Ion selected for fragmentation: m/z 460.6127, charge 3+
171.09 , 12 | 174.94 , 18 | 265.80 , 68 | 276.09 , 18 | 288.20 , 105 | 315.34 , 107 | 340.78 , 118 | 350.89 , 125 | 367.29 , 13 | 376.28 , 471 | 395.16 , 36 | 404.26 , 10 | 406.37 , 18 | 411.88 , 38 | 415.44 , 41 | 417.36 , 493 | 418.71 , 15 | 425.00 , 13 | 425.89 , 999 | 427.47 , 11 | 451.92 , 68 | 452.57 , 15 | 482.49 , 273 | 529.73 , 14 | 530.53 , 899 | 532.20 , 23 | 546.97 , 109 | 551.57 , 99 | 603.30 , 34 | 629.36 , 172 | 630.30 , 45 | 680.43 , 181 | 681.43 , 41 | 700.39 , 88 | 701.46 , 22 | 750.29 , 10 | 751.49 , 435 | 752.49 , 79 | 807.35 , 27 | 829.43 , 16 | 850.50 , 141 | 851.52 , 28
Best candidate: (+304.21)-FVEAVLELR
Probability: 99%
Lower-ranked matches: none in contention
PTMs: a TMTpro tag on the N-terminus | Bond coverage: 7 of 8 | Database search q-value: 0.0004 | Residues the ladder does not order: F1-V2
Peaks accounted for: 425.89 (b5 2+) | 530.53 (y4) | 417.36 (y3) | 376.28 (b4 2+) | 751.49 (b4) | 482.49 (b6 2+) | 680.43 (b3) | 629.36 (y5) | 850.50 (b5) | 350.89 (y6 2+) | 340.78 (b3 2+) | 546.97 (b7 2+) | 315.34 (y5 2+) | 288.20 (y2) | 551.57 (b2) | 700.39 (y6) | 752.49 (b4 isotope) | 265.80 (y4 2+) | 630.30 (y5 isotope) | 415.44 (y7 2+) | 681.43 (b3 isotope) | 603.30 (b8 2+) | 851.52 (b5 isotope) | 701.46 (y6 isotope)

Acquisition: The sample was obtained from Mus musculus. Sample details: material: retina; mixed conditions: nine mouse strains at 4, 12 and 18 months, both sexes, plus pooled carrier channel. Enzyme used for proteolysis: trypsin. Acquired on Orbitrap Eclipse with CID. Fragment m/z values are accurate only to about 0.5.